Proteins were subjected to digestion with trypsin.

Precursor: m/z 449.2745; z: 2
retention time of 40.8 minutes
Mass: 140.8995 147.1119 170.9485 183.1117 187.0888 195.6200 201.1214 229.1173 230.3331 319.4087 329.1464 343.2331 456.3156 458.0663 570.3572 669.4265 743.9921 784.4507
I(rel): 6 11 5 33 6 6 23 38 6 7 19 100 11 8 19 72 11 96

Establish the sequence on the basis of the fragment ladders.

The precursor, m/z 449.2745 with charge state 2+, has neutral mass 896.534 Da.

y series from the C-terminal end, starting value H2O + H+ (19.018):
y1 147.1119: +128.0941 = K
y3 343.2331: +196.1212 = a gap (could be P + V, in either order)
y4 456.3156: +113.0825 = L/I
y5 570.3572: +114.0416 = N
y6 669.4265: +99.0693 = V
y7 784.4507: +115.0242 = D
Taking the last y ion from MH+ leaves 113.09 = L/I

Combined: LDVNL[196.1212]K. These steps give only the mass of each gap. Read L as L or I.

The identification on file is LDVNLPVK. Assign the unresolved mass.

- PV: calculated 196.121, observed 196.1212
Total: 896.533 Da calculated, 896.534 Da from the precursor.

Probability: 0.99
Peaks accounted for:
y1+ 147.1119
y3+ 343.2331
y4+ 456.3156
y5+ 570.3572
y6+ 669.4265
y7+ 784.4507
b2+ 229.1173
a2+ 201.1214
int. DVN 329.1464